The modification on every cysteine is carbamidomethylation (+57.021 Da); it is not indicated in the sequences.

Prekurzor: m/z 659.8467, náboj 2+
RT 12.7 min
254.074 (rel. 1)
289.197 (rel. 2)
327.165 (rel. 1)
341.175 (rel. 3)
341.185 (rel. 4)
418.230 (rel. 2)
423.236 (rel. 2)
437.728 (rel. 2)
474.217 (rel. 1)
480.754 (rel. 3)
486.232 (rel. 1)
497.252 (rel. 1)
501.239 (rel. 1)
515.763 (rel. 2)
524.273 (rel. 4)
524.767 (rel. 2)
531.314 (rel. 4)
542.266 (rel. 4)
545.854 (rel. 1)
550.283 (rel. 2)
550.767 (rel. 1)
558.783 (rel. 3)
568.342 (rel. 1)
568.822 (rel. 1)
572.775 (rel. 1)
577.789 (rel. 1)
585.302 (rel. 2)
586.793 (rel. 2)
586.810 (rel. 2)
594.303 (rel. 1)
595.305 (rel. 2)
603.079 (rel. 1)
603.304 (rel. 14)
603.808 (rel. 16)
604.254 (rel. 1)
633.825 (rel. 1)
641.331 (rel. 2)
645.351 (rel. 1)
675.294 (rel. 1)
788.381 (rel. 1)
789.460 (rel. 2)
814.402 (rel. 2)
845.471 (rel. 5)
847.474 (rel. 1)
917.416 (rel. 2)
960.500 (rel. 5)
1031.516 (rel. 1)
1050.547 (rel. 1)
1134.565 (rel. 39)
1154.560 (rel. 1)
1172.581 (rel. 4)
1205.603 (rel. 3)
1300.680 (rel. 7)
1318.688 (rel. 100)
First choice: IASSN(+0.98)GKEIEAAK 99%
Mods: deamidation on N5; Formula: C55H95N15O22; Theoretical neutral mass: 1317.6776 Da; Mass error: +0.9 ppm; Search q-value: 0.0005; Protein: Polyribonucleotide nucleotidyltransferase (pnp, Q57A96); Location: 599-611; Protein's organism: Brucella abortus; Order taken from the database: G6-E8, E10-A12
Peaks accounted for:
418.230	y4
531.314	y5
845.471	y8
423.236	y8 2+
960.500	y9
480.754	y9 2+
524.273	y10 2+
1134.565	y11
1205.603	y12
603.304	y12 2+
474.217	b5
788.381	b8
1172.581	b12
586.793	b12 2+
558.783	y11-H2O 2+
594.303	y12-H2O 2+
341.185	b4-H2O
641.331	b7-H2O
542.266	b11-H2O 2+
1154.560	b12-H2O
577.789	b12-H2O 2+
1318.688	p
603.808	y12 2+ 13C

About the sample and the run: Sampled organism(s): Brucella abortus. Recorded for this sample: material: cell lysate; extract: Strep-tag affinity pull-down of MpcA (MagStrep XT beads). Digestion: trypsin. Spectra from timsTOF Pro.